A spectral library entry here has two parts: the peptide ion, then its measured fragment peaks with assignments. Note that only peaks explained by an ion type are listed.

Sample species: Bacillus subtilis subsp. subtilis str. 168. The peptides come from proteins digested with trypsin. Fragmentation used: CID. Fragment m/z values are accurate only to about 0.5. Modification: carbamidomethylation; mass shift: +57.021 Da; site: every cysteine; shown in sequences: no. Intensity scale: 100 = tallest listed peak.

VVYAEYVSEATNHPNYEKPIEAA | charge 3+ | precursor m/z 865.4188
562.4  7 (b5)
635.1  7 (y11++)
725.4  9 (b6)
742.4  15 (y13++)
778.2  29 (y14++)
796.5  4 (a7)
799.5  27 (y21+++)
824.4  17 (b7)
825.5  6 (b7 M+1)
836.1  10 (b22+++)
842.4  18 (y15++)
886.1  62 (y16++)
935.7  43 (y17++)
1017.2  60 (y18++)
1022.6  4 (b9-H2O)
1040.5  4 (b9)
1081.8  45 (y19++)
1117.3  46 (y20++)
1198.9  100 (y21++)
Reliability: 99%